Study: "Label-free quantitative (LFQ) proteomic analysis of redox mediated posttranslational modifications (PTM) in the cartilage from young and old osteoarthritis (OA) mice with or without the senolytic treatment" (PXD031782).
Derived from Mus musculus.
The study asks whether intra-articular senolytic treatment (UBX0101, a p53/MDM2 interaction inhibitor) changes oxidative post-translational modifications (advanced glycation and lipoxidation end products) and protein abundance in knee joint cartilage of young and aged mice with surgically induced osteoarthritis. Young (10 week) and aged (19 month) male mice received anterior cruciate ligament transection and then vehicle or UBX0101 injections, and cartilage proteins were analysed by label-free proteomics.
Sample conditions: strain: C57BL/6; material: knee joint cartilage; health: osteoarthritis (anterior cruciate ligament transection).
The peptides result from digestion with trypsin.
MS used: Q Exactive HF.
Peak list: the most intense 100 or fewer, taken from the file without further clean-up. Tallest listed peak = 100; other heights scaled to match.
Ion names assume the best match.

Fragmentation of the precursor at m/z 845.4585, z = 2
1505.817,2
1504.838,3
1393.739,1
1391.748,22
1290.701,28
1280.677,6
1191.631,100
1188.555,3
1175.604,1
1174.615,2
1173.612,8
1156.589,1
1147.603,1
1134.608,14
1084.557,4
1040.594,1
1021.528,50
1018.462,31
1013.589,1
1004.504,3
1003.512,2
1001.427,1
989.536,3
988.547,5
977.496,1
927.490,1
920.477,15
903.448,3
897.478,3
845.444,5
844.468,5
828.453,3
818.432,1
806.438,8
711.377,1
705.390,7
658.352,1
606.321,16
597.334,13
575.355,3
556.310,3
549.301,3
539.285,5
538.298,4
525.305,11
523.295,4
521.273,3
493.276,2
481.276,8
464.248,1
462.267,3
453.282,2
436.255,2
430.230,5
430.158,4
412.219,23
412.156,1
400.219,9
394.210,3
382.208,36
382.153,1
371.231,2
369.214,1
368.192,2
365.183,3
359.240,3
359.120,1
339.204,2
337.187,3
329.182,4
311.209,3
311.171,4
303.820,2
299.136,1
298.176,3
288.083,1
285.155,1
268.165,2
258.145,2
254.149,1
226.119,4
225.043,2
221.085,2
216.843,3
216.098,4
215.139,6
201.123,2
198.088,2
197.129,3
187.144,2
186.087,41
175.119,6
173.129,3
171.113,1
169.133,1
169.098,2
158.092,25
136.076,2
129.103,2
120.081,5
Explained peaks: 175.119 = y1, 462.267 = y4, 549.301 = y5, 606.321 = y6, 705.390 = y7, 806.438 = y8, 920.477 = y9, 1021.528 = y10, 1134.608 = y11, 1191.631 = y12, 1290.701 = y13, 1391.748 = y14, 1504.838 = y15, 186.087 = b2, 400.219 = b4, 556.310 = b6, 903.448 = y9-NH3, 1003.512 = y10-H2O, 1004.504 = y10-NH3, 1173.612 = y12-H2O, 382.208 = b4-H2O, 481.276 = b5-H2O, 538.298 = b6-H2O, 158.092 = a2, 171.113 = int. GI, 173.129 = int. TV-CO, 187.144 = int. LT-CO, 197.129 = int. LT-H2O, 198.088 = int. TN-H2O, 201.123 = int. TV, 215.139 = int. LT, 216.098 = int. TN, 258.145 = int. TVG, 311.171 = int. ITN-H2O, 329.182 = int. ITN, 371.231 = int. LTVG, 430.230 = int. ITNT, 1174.615 = y12-H2O isotope
Rank 1: (+57.02)-GALTVGITNTVGSSISR
Match confidence: 65%